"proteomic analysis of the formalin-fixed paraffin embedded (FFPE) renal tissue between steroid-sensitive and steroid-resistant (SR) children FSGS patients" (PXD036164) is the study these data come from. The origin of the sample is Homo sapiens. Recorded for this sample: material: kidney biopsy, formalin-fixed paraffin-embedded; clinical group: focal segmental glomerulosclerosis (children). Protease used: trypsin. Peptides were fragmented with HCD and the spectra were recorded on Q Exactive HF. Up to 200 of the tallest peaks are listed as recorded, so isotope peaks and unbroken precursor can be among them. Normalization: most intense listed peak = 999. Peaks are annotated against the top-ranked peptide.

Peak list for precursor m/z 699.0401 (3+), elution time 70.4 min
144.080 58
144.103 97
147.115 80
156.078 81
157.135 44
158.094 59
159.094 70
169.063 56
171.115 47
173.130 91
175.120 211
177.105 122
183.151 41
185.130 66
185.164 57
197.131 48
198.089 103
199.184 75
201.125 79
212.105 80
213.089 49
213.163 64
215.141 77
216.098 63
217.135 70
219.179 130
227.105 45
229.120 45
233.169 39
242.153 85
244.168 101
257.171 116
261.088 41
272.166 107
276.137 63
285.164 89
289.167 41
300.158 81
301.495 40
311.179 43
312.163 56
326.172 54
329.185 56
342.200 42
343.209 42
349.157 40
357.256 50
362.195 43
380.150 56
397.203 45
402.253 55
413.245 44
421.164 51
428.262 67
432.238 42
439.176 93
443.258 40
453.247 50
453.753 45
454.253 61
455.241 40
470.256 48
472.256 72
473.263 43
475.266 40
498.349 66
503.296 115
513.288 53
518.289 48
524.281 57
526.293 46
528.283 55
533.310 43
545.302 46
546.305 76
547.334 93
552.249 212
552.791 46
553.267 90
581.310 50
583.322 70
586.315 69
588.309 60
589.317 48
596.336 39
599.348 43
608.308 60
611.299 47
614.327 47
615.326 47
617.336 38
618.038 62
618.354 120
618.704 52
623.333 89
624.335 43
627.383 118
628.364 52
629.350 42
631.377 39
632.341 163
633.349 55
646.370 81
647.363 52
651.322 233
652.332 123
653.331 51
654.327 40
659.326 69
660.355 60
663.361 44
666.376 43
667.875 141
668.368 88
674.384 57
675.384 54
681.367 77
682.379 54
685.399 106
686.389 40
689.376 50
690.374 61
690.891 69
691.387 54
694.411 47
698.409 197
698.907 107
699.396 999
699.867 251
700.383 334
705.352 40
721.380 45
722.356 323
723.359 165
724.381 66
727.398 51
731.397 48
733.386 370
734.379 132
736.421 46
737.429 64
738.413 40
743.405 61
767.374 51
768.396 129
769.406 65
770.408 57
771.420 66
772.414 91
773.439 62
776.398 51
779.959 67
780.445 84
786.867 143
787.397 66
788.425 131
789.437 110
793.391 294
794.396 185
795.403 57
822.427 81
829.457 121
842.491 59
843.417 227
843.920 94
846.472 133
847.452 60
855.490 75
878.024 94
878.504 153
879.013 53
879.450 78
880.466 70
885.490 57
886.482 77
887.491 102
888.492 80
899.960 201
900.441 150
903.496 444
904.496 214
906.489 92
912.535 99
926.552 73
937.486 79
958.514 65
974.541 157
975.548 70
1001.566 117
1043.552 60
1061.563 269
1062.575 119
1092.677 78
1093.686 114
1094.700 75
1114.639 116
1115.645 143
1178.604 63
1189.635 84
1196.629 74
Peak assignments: 175.120 = y1 | 289.167 = y2 | 402.253 = y3 | 503.296 = y4 | 632.341 = y5 | 733.386 = y6 | 846.472 = y7 | 903.496 = y8 | 974.541 = y9 | 1061.563 = y10 | 1189.635 = y11 | 552.249 = b4 | 651.322 = b5 | 722.356 = b6 | 793.391 = b7 | 906.489 = b8 | 158.094 = y1-NH3 | 614.327 = y5-H2O | 829.457 = y7-NH3 | 885.490 = y8-H2O | 886.482 = y8-NH3 | 1043.552 = y10-H2O | 586.315 = y11-H2O++ | 937.486 = y18-NH3++ | 421.164 = b3-H2O | 177.105 = a1 | 198.089 = int. SAG-H2O | 216.098 = int. SAG | 242.153 = int. VAA | 329.185 = int. IQS | 633.349 = y5 isotope | 723.359 = b6 isotope | 794.396 = b7 isotope | 795.403 = b7 2nd isotope | 904.496 = y8 isotope | 975.548 = y9 isotope | 1062.575 = y10 isotope
Ranked matches: {"(cam)-FSM(ox)LVAAIQSAGLTETLNR": "75%"}